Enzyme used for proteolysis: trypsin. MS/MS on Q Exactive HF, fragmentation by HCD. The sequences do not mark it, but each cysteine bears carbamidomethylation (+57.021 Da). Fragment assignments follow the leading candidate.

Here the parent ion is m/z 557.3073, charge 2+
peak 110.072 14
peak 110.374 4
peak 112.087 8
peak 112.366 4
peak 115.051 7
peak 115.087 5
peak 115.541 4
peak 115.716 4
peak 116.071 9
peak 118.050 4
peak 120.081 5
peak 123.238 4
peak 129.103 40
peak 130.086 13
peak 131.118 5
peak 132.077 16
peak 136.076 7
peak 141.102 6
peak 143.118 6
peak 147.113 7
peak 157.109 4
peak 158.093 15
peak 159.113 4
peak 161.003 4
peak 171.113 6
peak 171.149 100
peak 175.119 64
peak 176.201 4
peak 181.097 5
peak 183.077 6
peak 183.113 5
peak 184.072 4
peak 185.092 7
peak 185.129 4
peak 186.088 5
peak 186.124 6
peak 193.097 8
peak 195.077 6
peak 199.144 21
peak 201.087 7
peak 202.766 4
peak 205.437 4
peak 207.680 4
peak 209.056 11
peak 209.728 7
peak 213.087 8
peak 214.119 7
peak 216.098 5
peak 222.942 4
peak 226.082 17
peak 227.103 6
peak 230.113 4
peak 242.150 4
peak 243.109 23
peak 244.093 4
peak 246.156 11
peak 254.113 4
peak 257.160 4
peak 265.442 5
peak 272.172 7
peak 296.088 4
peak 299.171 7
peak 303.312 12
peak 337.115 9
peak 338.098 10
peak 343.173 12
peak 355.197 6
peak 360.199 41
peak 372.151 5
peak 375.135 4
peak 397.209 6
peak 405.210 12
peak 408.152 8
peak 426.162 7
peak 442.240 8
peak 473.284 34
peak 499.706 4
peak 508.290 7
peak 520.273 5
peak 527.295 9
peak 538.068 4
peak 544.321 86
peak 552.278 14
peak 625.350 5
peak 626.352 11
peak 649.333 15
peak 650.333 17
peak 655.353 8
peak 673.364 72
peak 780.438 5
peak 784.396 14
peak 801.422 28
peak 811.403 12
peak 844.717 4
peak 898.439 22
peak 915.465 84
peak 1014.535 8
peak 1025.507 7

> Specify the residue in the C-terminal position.
Arginine, R.

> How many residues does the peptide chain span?
The peptide has 10 residues.

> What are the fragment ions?
  175.119 y1 +R
  246.156 y2 +A
  360.199 y3 +N
  473.284 y4 +I
  544.321 y5 +A
  673.364 y6 +E
  801.422 y7 +Q
  915.465 y8 +N
  1014.535 y9 +V
  199.144 b2 +VV
  157.109 y1-H2O
  158.093 y1-NH3
  343.173 y3-NH3
  527.295 y5-NH3
  655.353 y6-H2O
  784.396 y7-NH3
  898.439 y8-NH3
  552.278 b5-H2O
  171.149 a2
  183.077 internal-EA-H2O
  185.129 internal-AI
  186.088 internal-NA
  186.124 internal-VN-CO
  201.087 internal-EA
  214.119 internal-VN
  243.109 internal-NQ
  299.171 internal-AIN
  372.151 internal-NQE
  112.087 immonium R-NH3

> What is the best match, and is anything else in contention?
  VVNQEAINAR (99%)